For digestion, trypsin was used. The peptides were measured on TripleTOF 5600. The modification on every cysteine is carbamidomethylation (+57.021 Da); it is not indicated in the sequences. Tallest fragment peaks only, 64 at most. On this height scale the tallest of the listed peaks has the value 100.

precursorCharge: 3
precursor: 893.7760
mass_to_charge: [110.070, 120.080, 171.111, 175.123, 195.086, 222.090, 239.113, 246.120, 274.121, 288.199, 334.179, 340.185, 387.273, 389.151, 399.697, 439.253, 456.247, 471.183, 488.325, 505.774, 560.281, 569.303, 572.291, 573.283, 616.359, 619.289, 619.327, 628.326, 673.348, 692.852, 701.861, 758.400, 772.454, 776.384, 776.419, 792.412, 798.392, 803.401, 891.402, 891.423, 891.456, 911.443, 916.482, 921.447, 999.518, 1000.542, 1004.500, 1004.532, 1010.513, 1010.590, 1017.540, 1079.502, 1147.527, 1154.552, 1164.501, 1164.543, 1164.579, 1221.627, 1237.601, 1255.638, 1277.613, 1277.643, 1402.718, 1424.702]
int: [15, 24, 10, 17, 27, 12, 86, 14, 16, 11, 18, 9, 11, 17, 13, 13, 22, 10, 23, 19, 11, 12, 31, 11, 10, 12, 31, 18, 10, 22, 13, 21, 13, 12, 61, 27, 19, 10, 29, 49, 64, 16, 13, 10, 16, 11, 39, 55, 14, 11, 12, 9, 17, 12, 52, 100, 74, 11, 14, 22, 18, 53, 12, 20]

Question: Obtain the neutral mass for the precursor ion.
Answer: 2678.306 Da, from (m/z − 1.00728) × 3.

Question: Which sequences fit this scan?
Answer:
1. THPVHPELVSGTFLCLDCQTVIR - 99%

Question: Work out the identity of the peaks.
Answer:
288.199 → y2
387.273 → y3
488.325 → y4
776.419 → y6
891.423 → y7
1004.532 → y8
1164.543 → y9
1277.643 → y10
1424.702 → y11
239.113 → b2
572.291 → b5
798.392 → b7
399.697 → b7++
456.247 → b8++
505.774 → b9++
1255.638 → b12
628.326 → b12++
1402.718 → b13
701.861 → b13++
758.400 → b14++
1147.527 → y9-NH3
619.327 → b12-H2O++
692.852 → b13-H2O++
274.121 → int(LC)
340.185 → int(PEL)
389.151 → int(CLD)
439.253 → int(PELV)
560.281 → int(PVHPE)
110.070 → imm H
120.080 → imm F

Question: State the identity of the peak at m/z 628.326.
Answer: The ion b12++ gives the peak at m/z 628.326; it corresponds to the first 12 residues (THPVHPELVSGT), charge 2+.

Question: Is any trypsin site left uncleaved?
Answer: None present.

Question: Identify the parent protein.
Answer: DNA replication licensing factor MCM6 (MCM6, Q14566), residues 144 to 166.

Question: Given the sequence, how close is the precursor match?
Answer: With a calculated m/z of 893.7842, the error comes to -9.2 ppm.